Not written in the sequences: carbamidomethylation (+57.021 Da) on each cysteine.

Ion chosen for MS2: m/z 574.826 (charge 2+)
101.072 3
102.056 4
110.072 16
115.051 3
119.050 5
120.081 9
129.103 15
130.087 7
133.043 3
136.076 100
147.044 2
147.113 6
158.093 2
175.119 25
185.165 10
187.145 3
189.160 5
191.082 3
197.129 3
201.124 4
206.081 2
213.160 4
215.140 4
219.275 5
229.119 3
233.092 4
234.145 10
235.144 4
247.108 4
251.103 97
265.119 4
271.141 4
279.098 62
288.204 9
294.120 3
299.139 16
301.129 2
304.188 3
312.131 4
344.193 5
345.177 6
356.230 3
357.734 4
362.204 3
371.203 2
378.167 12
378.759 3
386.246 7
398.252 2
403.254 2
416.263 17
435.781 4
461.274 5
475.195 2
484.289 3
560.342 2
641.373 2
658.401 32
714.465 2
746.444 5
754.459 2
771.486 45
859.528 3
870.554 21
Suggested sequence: DYVLK(gg)QIR [99%]
PTMs: a diglycine remnant of ubiquitin on K5
Elemental formula: C51H85N15O15
Share of listed intensity explained: 70%
Bond coverage: 6 of 7
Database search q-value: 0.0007
Protein: Acetyl-CoA carboxylase 1 (ACACA, Q13085)
Protein positions: 2298-2305
Species: Homo sapiens
Labelled peaks: 175.119: y1; 288.204: y2; 416.263: y3; 658.401: y4; 771.486: y5; 386.246: y5++; 870.554: y6; 435.781: y6++; 279.098: b2; 378.167: b3; 158.093: y1-NH3; 398.252: y3-H2O; 641.373: y4-NH3; 754.459: y5-NH3; 251.103: a2; 185.165: internal VL-CO; 213.160: internal VL; 356.230: internal LK(gg); 371.203: internal K(gg)Q; 484.289: internal LK(gg)Q; 101.072: imm Q; 136.076: imm Y

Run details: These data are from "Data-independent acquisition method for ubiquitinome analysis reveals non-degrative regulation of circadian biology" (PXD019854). The biological source of the sample is Homo sapiens. Recorded for this sample: strain: U2OS; material: cells; treatment: MG132 (proteasome inhibitor); dose: 10 µM; time: 4 h; medium: DMEM with 10% fetal bovine serum; extract: diGly (K-ε-GG) antibody enrichment; fraction: pool P2. Digestion was done with trypsin. These are HCD spectra acquired on Q Exactive.